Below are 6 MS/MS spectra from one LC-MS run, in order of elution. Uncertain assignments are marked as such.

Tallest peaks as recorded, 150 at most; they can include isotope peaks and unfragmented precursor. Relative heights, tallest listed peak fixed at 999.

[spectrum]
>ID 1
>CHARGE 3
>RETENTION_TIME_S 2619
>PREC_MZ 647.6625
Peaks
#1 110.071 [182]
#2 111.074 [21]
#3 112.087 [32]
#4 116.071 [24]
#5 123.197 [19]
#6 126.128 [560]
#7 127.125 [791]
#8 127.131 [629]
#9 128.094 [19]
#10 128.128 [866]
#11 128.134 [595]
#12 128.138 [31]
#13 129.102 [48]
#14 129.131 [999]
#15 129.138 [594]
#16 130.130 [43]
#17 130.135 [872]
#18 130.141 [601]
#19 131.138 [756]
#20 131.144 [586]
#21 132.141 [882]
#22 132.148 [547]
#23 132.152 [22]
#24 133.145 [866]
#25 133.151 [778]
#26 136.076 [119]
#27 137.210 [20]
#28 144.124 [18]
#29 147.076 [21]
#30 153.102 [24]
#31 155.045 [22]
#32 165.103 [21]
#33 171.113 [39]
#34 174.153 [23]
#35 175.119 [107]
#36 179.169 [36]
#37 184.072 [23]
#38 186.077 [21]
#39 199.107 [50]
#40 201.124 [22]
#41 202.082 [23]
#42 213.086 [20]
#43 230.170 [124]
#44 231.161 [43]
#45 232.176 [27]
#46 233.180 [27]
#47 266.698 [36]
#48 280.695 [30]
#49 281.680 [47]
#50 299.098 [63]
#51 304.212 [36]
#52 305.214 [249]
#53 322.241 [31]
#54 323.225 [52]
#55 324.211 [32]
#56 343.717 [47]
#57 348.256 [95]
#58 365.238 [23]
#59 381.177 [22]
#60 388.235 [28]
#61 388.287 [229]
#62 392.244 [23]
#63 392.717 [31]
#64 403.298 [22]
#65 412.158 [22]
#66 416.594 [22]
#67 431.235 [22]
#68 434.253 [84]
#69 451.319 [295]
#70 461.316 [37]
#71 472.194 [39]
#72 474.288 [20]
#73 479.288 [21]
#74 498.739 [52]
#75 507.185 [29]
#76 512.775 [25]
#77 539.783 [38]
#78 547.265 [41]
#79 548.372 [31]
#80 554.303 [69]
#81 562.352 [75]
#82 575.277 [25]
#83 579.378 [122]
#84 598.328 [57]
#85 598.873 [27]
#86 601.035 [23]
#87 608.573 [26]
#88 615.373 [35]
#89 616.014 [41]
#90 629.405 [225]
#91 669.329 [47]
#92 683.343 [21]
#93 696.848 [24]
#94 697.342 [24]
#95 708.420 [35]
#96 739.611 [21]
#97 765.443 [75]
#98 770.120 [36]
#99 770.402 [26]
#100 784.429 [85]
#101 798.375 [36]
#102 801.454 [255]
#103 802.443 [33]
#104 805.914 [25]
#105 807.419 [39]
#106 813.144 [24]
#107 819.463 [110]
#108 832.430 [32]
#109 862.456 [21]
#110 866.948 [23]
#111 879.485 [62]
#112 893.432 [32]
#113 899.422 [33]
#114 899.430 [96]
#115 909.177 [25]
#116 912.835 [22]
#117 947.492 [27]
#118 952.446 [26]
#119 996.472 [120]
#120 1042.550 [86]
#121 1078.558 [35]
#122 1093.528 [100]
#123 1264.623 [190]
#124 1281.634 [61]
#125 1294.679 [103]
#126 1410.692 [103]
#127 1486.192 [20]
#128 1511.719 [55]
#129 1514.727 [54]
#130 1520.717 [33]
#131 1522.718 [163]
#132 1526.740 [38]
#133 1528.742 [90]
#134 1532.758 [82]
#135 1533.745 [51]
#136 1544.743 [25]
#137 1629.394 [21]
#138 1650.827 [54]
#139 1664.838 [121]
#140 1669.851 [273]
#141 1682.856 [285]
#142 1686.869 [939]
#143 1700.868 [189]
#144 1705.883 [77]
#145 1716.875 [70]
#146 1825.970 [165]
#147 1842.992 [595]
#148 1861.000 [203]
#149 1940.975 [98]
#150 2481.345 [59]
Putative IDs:
  (tmtpro)-RVS(ph)GDYNGEQK(tmtpro)	very high
Annotated peaks: y1 451.319, y2 579.378, y3 708.420, y4 765.443, y5 879.485, y6 1042.550, b1 461.316, b1^2 231.161, b2^2 280.695, b5 899.430, y2-NH3 562.352, y2-NH3^2 281.680, y5-NH3 862.456, y6-H2O^2 512.775, b3-H3PO4 629.405, b4-H3PO4^2 343.717, b5-H3PO4 801.454, b7-H3PO4 1078.558, b7-H3PO4^2 539.783, b9-H3PO4 1264.623, b10-H3PO4^2 696.848, parent 1940.975, R-NH3 immonium 112.087, Y immonium 136.076, tag ion 305.214, reporter 126.128, reporter 127.125, reporter 127.131, reporter 128.128, reporter 128.134, reporter 128.138, reporter 129.131, reporter 129.138, reporter 130.130, reporter 130.135, reporter 130.141, reporter 131.138, reporter 131.144, reporter 132.141, reporter 132.148, reporter 132.152, reporter 133.145, reporter 133.151

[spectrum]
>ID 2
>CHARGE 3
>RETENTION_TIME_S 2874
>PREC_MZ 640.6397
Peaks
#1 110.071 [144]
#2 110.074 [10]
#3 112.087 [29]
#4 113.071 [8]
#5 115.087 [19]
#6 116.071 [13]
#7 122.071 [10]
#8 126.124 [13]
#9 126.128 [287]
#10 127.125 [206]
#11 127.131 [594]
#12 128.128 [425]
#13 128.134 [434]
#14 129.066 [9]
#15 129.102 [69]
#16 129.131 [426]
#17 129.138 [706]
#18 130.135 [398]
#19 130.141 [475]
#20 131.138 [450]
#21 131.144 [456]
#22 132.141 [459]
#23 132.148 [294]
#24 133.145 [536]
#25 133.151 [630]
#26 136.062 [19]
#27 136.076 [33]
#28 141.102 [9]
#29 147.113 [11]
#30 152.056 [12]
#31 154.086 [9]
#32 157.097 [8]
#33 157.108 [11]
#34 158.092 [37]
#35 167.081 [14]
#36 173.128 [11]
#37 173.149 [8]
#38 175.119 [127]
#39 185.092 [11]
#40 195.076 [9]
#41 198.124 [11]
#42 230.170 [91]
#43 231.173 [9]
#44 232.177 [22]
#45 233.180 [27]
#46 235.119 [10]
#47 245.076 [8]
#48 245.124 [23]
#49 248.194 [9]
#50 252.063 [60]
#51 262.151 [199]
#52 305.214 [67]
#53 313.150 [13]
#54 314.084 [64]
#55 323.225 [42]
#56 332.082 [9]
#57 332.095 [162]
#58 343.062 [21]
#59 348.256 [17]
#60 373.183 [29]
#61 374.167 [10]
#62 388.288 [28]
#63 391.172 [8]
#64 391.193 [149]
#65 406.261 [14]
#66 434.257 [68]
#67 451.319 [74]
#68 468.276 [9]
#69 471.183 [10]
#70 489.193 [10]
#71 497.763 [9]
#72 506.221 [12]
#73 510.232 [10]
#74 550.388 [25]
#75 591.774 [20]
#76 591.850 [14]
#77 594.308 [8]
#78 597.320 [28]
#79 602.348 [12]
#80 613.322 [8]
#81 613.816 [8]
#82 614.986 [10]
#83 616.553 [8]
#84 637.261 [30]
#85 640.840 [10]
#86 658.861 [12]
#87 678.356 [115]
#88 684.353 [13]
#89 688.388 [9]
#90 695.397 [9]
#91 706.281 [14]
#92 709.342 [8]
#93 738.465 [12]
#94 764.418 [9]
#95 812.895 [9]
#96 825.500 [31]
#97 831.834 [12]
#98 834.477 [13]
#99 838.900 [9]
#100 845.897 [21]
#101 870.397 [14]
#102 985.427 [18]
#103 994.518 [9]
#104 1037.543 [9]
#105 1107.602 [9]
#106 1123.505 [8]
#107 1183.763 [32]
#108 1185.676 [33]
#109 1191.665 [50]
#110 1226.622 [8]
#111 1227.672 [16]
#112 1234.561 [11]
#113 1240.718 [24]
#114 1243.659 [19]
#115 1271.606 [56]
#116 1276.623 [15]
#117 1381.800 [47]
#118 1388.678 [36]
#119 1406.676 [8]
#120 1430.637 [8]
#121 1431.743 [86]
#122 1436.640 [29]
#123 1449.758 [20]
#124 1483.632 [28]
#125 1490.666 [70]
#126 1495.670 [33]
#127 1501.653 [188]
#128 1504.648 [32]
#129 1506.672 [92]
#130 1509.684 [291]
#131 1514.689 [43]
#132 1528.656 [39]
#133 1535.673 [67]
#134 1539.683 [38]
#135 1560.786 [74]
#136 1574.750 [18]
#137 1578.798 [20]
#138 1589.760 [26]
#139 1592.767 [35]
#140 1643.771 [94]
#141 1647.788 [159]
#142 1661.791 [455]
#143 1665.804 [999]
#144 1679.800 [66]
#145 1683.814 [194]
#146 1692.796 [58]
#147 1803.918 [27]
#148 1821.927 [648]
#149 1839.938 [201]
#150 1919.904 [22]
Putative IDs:
  (tmtpro)-EYSK(tmtpro)S(ph)MDESR	very high
Annotated peaks: y1 175.119, y2 262.151, y3 391.193, y4 506.221, y5 637.261, b1 434.257, b2 597.320, b3 684.353, y1-H2O 157.108, y1-NH3 158.092, y2-NH3 245.124, y3-H2O 373.183, y3-NH3 374.167, y4-NH3 489.193, y6-H3PO4 706.281, y9-H3PO4 1388.678, b5-H3PO4 1185.676, b6-H3PO4^2 658.861, b7-H3PO4 1431.743, b8-H3PO4 1560.786, a1 406.261, parent 1919.904, R-NH3 immonium 112.087, Y immonium 136.076, tag ion 305.214, reporter 126.124, reporter 126.128, reporter 127.125, reporter 127.131, reporter 128.128, reporter 128.134, reporter 129.131, reporter 129.138, reporter 130.135, reporter 130.141, reporter 131.138, reporter 131.144, reporter 132.141, reporter 132.148, reporter 133.145, reporter 133.151

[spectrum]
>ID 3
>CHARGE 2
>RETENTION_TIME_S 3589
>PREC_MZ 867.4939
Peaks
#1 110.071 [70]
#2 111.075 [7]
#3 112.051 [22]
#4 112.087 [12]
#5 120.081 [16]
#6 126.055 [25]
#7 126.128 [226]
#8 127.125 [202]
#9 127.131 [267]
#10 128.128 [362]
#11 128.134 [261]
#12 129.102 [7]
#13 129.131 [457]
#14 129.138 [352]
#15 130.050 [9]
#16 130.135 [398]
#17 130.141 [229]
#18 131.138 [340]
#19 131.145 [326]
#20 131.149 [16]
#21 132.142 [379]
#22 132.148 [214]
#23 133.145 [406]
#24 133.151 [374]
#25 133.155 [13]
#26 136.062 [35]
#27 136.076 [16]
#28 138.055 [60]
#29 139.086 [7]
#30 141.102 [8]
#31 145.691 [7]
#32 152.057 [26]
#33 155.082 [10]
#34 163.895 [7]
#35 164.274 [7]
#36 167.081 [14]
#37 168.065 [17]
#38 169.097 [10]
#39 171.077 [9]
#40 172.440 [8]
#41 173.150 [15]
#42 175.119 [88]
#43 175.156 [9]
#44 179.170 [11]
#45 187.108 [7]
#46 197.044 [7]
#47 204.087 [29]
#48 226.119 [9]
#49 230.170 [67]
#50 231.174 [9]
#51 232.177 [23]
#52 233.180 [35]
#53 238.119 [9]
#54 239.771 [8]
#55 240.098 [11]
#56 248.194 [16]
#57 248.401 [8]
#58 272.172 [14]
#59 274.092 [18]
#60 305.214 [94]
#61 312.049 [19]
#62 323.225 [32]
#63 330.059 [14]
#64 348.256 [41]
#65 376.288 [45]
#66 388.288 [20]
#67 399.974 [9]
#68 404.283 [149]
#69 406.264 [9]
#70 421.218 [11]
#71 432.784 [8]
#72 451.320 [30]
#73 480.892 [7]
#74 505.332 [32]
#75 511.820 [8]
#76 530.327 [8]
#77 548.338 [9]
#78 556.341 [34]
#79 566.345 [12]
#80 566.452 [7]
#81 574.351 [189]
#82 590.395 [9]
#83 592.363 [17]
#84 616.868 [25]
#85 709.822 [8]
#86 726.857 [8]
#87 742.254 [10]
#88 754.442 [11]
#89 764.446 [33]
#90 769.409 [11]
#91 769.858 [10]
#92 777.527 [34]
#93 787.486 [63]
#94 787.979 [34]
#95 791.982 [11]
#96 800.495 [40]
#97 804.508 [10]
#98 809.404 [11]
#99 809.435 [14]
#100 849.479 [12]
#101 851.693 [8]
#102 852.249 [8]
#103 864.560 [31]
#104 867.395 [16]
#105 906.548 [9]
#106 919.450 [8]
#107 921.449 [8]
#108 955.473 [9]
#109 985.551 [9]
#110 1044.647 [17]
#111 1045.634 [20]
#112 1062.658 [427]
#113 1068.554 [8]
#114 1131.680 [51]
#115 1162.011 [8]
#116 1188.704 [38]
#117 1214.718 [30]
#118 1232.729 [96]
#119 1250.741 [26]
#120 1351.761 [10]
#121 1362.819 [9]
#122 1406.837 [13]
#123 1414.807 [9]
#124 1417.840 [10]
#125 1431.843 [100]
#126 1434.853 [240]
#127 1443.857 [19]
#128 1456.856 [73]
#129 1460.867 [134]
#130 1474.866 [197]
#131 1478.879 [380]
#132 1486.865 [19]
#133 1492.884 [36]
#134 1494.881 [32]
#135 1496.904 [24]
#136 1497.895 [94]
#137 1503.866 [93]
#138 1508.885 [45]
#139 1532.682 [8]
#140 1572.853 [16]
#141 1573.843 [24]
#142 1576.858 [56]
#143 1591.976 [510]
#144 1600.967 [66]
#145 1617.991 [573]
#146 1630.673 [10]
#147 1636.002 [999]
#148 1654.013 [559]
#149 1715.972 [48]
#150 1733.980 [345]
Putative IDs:
  (tmtpro)-VTS(ph)PTSGLK(tmtpro)R	very high
Annotated peaks: y1 175.119, y4 777.527, y5 864.560, y5^2 432.784, y7 1062.658, b1 404.283, b2 505.332, y2-NH3 590.395, y7-H2O 1044.647, y7-NH3 1045.634, y8-H3PO4 1131.680, y8-H3PO4^2 566.345, y9-H3PO4 1232.729, y9-H3PO4^2 616.868, b3-H3PO4 574.351, a1 376.288, parent 1733.980, R-NH3 immonium 112.087, tag ion 305.214, reporter 126.128, reporter 127.125, reporter 127.131, reporter 128.128, reporter 128.134, reporter 129.131, reporter 129.138, reporter 130.135, reporter 130.141, reporter 131.138, reporter 131.145, reporter 131.149, reporter 132.142, reporter 132.148, reporter 133.145, reporter 133.151, reporter 133.155

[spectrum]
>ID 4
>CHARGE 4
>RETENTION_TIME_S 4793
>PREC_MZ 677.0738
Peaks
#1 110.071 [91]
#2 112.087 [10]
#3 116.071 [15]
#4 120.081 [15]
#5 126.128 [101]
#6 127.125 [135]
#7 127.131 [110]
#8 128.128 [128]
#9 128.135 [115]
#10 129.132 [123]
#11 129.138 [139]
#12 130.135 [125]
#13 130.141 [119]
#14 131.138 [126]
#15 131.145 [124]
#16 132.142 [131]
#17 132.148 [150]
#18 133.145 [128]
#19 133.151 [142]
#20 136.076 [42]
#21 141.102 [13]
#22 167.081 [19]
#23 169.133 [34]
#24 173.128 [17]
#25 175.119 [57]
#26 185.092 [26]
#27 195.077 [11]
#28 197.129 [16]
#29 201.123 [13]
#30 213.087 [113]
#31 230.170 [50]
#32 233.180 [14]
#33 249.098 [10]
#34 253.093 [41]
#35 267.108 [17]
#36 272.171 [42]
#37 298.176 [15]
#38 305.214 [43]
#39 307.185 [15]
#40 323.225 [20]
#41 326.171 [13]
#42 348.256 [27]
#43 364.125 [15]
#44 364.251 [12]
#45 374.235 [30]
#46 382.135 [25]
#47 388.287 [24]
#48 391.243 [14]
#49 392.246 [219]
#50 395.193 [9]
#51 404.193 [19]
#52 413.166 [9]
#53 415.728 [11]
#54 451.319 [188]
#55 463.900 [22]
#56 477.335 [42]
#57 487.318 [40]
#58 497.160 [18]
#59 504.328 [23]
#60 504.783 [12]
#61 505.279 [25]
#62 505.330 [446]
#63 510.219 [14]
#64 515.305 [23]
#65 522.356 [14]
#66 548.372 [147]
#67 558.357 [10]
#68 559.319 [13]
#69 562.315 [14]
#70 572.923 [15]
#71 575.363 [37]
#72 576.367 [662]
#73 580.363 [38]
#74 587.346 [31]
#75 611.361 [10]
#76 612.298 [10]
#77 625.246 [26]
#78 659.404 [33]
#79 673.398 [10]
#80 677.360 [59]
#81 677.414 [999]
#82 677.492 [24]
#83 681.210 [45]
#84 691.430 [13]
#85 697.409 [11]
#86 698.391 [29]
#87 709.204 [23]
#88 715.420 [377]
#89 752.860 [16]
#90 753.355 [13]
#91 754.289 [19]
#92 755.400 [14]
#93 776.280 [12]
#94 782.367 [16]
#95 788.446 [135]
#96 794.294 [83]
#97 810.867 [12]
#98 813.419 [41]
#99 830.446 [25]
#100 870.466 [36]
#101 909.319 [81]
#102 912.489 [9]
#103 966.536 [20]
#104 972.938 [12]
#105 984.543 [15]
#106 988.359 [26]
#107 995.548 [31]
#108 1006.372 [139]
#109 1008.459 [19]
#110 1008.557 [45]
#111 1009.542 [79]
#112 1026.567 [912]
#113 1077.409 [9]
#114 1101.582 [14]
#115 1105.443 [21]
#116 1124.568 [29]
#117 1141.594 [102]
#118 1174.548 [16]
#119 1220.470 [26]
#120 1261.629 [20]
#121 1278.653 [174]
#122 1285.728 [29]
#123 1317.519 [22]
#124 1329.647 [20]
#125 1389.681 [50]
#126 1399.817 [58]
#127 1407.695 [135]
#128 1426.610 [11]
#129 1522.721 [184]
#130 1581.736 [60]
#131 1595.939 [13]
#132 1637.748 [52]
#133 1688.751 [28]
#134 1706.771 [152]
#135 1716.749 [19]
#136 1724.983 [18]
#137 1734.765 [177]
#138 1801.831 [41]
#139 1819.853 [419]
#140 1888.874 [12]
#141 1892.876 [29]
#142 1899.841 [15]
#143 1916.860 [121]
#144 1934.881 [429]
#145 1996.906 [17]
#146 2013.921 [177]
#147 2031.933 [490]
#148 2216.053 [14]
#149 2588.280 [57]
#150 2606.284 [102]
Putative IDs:
  (tmtpro)-SLAPDLS(ph)DDEHDPVDSISRPR	very high
Annotated peaks: y1 175.119, y2 272.171, y4 515.305, y6 715.420, y7 830.446, y7^2 415.728, y9 1026.567, y10 1141.594, y11 1278.653, y12 1407.695, y13 1522.721, y14 1637.748, b1 392.246, b2 505.330, b3 576.367, b5 788.446, y5-NH3 611.361, y6-H2O 697.409, y6-NH3 698.391, y7-NH3 813.419, y8-NH3 912.489, y9-H2O 1008.557, y9-NH3 1009.542, y9-H2O^2 504.783, y9-NH3^2 505.279, y10-NH3 1124.568, y11-NH3 1261.629, y12-H2O 1389.681, y13-H2O^2 752.860, y14-NH3^2 810.867, y15-H3PO4 1706.771, y16-H3PO4 1819.853, y17-H3PO4 1934.881, y18-H3PO4 2031.933, y20-H3PO4 2216.053, b2-H2O 487.318, b3-H2O 558.357, b10-H3PO4 1329.647, b12-H3PO4 1581.736, b15-H3PO4 1892.876, a1 364.251, a2 477.335, a3 548.372, PV-CO internal 169.133, SI-CO internal 173.128, PD-CO internal 185.092, PV internal 197.129, SI internal 201.123, PD internal 213.087, EH-H2O internal 249.098, HD internal 253.093, EH internal 267.108, PDL internal 326.171, DEH-H2O internal 364.125, DEH internal 382.135, DDEH internal 497.160, H immonium 110.071, R-NH3 immonium 112.087, tag ion 305.214, reporter 126.128, reporter 127.125, reporter 127.131, reporter 128.128, reporter 128.135, reporter 129.132, reporter 129.138, reporter 130.135, reporter 130.141, reporter 131.138, reporter 131.145, reporter 132.142, reporter 132.148, reporter 133.145, reporter 133.151

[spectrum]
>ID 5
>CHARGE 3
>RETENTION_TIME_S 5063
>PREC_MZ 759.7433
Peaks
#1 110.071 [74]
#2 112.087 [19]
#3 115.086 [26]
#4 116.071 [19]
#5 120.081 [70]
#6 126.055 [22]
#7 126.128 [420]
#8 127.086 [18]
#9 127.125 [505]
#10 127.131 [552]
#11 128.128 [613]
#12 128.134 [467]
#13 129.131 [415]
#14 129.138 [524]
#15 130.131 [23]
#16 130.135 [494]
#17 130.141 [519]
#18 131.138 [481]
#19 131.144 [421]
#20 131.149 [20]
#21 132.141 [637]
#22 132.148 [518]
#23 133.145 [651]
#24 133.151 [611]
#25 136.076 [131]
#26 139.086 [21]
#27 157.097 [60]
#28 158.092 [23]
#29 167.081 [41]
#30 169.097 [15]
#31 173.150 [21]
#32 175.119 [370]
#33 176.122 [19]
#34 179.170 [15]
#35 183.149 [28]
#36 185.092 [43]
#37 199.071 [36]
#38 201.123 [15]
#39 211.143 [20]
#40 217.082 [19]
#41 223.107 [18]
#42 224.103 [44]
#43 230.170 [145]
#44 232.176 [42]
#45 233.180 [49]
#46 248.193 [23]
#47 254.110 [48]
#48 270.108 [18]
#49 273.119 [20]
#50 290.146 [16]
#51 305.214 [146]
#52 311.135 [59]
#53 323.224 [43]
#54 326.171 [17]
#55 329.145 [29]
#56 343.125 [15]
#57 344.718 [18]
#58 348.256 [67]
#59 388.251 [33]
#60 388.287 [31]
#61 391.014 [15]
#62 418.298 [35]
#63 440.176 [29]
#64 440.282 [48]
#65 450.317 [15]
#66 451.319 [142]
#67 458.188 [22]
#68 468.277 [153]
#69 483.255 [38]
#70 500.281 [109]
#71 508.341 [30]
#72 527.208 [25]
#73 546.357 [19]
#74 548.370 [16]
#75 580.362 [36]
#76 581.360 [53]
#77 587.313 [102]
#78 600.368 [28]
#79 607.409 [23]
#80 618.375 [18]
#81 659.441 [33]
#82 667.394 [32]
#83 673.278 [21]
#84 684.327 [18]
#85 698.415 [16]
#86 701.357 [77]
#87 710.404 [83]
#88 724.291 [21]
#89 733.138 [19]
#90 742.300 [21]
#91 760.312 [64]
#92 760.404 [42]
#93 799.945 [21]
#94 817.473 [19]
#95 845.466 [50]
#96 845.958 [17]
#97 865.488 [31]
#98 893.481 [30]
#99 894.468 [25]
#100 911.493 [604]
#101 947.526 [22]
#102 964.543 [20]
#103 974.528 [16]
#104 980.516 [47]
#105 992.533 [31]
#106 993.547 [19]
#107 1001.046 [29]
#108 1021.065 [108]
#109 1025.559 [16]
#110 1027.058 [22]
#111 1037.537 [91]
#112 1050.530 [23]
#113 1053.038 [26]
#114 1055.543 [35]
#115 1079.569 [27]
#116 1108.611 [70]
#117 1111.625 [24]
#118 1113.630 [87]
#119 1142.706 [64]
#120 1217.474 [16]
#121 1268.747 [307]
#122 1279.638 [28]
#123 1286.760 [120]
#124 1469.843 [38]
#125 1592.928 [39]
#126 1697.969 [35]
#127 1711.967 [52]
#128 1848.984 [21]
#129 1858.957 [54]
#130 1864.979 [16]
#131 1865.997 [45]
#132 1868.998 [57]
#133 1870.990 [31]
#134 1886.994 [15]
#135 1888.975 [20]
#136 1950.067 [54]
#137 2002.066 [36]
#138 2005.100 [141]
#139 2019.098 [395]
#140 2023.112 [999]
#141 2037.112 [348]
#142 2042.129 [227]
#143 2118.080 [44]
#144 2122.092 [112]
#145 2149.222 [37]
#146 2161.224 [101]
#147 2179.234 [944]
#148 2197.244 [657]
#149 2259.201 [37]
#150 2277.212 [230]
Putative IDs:
  (tmtpro)-YIEK(tmtpro)GS(ph)PLNSPLDR	very high
Annotated peaks: y1 175.119, y2 290.146, y4 500.281, y5 587.313, y6 701.357, y8 911.493, b1 468.277, b2 581.360, b3 710.404, b4 1142.706, b5^2 600.368, y1-NH3 158.092, y2-NH3 273.119, y4-NH3 483.255, y6-NH3 684.327, y8-H2O 893.481, y8-NH3 894.468, y9-H3PO4 980.516, y10-H3PO4 1037.537, y11-H3PO4 1469.843, y12-H3PO4^2 799.945, y13-H3PO4 1711.967, b6-H3PO4 1268.747, b9-H3PO4 1592.928, a1 440.282, parent 2277.212, PLD internal 326.171, R-NH3 immonium 112.087, Y immonium 136.076, tag ion 305.214, reporter 126.128, reporter 127.125, reporter 127.131, reporter 128.128, reporter 128.134, reporter 129.131, reporter 129.138, reporter 130.131, reporter 130.135, reporter 130.141, reporter 131.138, reporter 131.144, reporter 131.149, reporter 132.141, reporter 132.148, reporter 133.145, reporter 133.151, y1 13C 176.122

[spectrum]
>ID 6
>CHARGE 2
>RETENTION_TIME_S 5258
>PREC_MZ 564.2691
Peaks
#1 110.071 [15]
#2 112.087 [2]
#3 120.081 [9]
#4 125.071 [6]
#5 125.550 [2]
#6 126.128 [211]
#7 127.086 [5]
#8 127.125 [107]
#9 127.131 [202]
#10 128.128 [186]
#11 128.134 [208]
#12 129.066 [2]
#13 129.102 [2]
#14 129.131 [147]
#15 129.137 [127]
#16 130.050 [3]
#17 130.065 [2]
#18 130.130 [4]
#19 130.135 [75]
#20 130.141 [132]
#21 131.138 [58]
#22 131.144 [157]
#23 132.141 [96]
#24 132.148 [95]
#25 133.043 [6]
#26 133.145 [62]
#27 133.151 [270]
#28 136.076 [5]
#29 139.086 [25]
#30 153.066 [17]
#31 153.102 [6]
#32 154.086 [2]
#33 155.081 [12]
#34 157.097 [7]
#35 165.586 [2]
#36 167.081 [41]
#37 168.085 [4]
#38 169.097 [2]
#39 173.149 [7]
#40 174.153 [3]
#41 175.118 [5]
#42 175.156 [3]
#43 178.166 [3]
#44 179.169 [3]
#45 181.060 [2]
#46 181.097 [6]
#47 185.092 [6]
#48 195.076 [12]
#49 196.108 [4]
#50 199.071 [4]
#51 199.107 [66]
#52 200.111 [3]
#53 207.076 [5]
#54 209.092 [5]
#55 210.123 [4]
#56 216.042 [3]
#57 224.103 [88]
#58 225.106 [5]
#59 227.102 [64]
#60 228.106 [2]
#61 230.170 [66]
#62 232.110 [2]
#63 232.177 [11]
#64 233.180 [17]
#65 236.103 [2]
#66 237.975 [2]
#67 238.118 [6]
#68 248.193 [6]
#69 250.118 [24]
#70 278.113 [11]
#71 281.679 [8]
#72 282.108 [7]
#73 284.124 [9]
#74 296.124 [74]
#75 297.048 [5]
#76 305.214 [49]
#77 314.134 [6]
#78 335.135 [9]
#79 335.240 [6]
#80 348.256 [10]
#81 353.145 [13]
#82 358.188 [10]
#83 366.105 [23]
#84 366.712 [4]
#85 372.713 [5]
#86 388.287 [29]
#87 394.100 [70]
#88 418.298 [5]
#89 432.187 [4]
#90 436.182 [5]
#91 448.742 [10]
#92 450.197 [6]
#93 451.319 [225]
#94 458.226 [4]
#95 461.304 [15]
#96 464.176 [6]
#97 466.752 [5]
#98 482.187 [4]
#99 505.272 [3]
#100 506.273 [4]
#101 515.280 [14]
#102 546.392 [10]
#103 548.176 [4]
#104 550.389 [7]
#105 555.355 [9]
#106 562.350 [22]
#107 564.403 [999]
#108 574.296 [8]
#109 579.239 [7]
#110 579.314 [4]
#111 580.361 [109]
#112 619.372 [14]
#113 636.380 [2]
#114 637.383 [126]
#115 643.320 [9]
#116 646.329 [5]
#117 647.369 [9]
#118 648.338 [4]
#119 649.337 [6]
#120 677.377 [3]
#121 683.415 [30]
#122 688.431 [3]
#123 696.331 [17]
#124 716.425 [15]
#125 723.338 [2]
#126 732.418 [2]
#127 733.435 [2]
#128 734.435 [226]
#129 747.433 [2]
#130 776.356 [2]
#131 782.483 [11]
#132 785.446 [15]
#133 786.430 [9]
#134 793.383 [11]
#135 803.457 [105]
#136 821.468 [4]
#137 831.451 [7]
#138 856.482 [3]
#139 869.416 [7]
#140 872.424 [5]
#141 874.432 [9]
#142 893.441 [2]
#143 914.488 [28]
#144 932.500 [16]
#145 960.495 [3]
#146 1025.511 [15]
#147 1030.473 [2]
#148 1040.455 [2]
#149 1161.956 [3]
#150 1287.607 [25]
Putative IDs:
  (ac)-SS(ph)PPGEK(tmtpro)	moderate
Annotated peaks: y1 451.319, y2 580.361, y3 637.383, y4 734.435, b2 297.048, b3 394.100, b5 548.176, y2-H2O 562.350, y3-H2O 619.372, y4-H2O 716.425, b2-H3PO4 199.071, b3-H3PO4 296.124, b5-H3PO4 450.197, b6-H3PO4 579.239, a3 366.105, parent-H3PO4^2 515.280, PG-CO internal 127.086, PG internal 155.081, PGE internal 284.124, tag ion 305.214, reporter 126.128, reporter 127.125, reporter 127.131, reporter 128.128, reporter 128.134, reporter 129.131, reporter 129.137, reporter 130.130, reporter 130.135, reporter 130.141, reporter 131.138, reporter 131.144, reporter 132.141, reporter 132.148, reporter 133.145, reporter 133.151

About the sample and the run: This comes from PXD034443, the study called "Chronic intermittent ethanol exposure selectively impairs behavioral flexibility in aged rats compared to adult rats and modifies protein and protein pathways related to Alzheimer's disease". The sample under study is from Rattus norvegicus. Recorded for this sample: material: hippocampus; time: aged (70 weeks old at start); extract: phosphopeptide enrichment; tmt mix: ethanol gavage and water gavage rats; fraction: 4. Digestion enzyme: trypsin. MS/MS acquired on Q Exactive HF.